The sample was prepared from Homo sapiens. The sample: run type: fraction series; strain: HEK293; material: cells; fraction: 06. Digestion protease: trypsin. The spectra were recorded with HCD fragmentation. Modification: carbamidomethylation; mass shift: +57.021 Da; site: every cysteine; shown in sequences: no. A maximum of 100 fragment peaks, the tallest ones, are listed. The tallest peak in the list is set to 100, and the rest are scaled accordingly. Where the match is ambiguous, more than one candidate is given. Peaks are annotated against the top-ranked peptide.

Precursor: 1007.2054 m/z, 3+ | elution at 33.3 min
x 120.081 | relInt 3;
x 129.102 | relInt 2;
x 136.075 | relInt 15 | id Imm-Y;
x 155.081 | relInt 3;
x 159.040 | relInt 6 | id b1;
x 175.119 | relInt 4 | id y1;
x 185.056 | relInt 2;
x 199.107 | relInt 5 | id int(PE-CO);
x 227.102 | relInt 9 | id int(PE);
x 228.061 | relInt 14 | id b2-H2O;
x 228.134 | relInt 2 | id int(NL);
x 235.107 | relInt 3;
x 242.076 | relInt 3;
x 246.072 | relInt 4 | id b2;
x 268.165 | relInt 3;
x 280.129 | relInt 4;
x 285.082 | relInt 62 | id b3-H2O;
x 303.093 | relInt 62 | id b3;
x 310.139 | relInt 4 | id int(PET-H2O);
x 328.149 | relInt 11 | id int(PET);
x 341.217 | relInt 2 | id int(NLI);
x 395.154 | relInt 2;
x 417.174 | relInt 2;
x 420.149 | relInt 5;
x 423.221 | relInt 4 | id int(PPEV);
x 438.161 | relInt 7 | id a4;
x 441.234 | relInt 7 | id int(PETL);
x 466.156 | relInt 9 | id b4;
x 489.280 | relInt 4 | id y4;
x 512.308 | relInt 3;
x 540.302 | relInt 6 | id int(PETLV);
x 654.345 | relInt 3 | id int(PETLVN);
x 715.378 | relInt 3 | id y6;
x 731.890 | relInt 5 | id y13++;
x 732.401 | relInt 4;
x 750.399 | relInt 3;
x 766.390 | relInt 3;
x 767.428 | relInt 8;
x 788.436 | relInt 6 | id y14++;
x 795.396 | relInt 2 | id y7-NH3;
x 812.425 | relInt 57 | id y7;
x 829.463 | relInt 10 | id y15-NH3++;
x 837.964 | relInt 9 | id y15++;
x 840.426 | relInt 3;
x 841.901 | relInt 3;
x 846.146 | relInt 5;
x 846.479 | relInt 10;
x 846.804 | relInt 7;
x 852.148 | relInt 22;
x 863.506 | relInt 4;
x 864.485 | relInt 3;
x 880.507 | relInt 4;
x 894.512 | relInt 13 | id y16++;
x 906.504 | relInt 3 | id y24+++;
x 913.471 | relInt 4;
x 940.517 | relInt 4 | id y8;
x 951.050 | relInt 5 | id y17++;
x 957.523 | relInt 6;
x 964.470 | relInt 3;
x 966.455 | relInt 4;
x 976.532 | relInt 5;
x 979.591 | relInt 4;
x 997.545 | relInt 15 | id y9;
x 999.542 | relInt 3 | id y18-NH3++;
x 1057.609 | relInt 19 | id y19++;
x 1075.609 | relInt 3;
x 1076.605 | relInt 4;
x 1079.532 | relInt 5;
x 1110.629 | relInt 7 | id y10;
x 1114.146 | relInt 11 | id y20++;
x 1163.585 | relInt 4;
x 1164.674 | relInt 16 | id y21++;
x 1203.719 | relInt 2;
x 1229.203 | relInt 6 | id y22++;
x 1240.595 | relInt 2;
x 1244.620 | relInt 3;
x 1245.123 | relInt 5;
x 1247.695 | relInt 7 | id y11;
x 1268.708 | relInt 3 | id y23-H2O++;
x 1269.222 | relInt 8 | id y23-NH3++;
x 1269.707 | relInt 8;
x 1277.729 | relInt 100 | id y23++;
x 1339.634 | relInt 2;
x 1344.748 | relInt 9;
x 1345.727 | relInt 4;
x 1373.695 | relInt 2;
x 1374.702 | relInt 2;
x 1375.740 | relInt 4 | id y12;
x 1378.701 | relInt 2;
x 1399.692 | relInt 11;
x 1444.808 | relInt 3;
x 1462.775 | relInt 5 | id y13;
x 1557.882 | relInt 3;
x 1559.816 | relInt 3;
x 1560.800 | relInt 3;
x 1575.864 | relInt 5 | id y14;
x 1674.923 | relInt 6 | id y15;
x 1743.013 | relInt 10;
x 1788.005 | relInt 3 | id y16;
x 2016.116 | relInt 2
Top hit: (+43.01)-DSGYPETLVNLIVLSQHLGKPPEVTNR [very strong]
Mods: carbamylation on the N-terminus | Chemical formula: C133H215N37O43 | Precursor mass error: +5.6 ppm | Bonds covered: 22 of 26 | Protein: Coatomer subunit epsilon (COPE, O14579) | Stretches of unproven order: V9-N10, P22-E23, V24-N26